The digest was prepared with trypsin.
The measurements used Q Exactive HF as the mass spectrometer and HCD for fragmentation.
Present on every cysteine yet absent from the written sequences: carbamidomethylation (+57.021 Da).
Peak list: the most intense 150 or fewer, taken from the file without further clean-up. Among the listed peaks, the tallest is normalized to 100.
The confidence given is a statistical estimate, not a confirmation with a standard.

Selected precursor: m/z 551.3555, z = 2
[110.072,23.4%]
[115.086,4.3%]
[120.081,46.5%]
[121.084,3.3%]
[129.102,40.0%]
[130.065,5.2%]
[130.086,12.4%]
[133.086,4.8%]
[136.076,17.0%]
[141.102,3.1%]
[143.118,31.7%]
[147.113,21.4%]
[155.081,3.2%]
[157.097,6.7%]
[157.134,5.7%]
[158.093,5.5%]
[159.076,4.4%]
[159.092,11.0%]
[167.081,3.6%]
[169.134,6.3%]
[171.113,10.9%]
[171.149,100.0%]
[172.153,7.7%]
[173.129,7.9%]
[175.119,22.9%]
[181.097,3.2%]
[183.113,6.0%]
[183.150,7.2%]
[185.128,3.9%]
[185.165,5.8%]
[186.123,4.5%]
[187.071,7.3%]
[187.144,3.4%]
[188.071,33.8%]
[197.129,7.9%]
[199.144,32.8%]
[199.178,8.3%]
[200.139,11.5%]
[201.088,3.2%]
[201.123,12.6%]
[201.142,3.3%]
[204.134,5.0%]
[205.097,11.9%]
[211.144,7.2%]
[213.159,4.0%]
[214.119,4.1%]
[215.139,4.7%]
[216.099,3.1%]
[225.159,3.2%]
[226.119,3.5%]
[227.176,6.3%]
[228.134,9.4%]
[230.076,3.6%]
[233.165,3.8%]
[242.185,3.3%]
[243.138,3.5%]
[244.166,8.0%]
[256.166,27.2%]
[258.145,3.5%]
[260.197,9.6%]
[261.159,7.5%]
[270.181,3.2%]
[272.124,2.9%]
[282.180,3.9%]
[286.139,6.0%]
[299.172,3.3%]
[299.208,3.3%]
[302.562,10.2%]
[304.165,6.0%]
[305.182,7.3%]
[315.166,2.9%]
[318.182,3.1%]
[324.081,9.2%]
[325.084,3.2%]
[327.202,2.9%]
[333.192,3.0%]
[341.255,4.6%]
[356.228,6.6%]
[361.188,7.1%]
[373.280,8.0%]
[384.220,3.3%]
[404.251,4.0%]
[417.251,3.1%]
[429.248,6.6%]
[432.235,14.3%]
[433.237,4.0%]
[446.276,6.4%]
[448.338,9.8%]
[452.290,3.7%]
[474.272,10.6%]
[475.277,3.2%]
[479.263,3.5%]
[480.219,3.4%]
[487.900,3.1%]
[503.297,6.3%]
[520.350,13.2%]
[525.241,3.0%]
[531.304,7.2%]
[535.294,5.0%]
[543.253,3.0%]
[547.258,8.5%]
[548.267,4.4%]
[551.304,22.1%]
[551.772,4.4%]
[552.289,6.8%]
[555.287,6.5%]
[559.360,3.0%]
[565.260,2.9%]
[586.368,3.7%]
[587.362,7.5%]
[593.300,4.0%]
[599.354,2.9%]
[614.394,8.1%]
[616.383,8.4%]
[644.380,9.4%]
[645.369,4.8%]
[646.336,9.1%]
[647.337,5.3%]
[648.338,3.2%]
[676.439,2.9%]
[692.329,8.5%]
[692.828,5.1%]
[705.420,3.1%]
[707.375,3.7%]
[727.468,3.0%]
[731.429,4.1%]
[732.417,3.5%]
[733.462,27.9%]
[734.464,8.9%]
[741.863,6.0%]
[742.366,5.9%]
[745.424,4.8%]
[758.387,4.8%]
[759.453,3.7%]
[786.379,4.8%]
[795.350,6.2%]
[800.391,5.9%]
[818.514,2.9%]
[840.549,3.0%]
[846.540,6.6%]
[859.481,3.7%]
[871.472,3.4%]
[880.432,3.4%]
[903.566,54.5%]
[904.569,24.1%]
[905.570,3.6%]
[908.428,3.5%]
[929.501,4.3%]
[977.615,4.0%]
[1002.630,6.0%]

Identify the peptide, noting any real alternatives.
  VVGLGGVFLLK - near certain

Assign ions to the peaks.
147.113: y1; 260.197: y2; 373.280: y3; 520.350: y4; 676.439: y6; 733.462: y7; 846.540: y8; 903.566: y9; 452.290: y9^2; 1002.630: y10; 199.144: b2; 256.166: b3; 129.102: y1-H2O; 130.086: y1-NH3; 242.185: y2-H2O; 171.149: a2; 214.119: GGV internal; 228.134: GLG internal; 270.181: VGL internal; 304.165: GVF internal; 327.202: VGLG internal; 361.188: GGVF internal; 417.251: GVFL internal; 120.081: imm(F); 121.084: imm(F) iso1; 172.153: a2 iso1; 734.464: y7 iso1; 904.569: y9 iso1; 905.570: y9 iso2

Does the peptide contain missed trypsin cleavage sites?
No, none.

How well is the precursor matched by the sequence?
The expected m/z is 551.3552, making the error +0.6 ppm.